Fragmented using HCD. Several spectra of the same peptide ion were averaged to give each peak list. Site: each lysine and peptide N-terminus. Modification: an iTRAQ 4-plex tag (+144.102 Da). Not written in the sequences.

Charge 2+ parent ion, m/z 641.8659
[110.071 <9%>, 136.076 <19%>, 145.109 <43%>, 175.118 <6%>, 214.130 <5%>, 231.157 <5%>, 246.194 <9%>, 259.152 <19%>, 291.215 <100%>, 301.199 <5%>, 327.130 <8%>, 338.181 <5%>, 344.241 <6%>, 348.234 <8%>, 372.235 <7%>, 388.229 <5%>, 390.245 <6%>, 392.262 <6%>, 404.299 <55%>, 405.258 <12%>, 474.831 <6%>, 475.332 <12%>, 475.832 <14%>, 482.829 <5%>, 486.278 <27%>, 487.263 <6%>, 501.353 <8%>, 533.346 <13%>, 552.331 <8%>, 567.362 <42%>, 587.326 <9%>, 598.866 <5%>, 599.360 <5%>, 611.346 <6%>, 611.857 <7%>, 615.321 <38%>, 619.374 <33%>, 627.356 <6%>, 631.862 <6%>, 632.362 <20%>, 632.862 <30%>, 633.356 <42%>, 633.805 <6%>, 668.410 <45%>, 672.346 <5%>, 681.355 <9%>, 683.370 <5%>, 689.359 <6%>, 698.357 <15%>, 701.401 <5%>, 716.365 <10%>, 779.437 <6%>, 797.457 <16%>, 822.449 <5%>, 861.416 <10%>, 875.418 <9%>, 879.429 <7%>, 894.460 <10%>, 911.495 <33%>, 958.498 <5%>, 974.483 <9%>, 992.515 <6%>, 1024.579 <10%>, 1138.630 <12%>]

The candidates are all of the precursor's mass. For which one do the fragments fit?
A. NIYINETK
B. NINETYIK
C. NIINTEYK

B, namely NINETYIK. Compare the matched b and y ions: 7 for A, 14 for B and 7 for C.

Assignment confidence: 99%
Fragment assignments: y1+ +K 291.215, y2+ +I 404.299, y3+ +Y 567.362, y4+ +T 668.410, y5+ +E 797.457, y6+ +N 911.495, y7+ +I 1024.579, b1+ +N 259.152, b2+ +I 372.235, b3+ +N 486.278, b4+ +E 615.321, b5+ +T 716.365, b6+ +Y 879.429, b7+ +I 992.515, y5-H2O+ 779.437, y6-NH3+ 894.460, b5-H2O+ 698.357, b6-H2O+ 861.416, a1+ 231.157, a2+ 344.241, a4+ 587.326, precursor-H2O++ 632.862, precursor-NH3++ 633.356, imm. Y 136.076, cleaved tag 145.109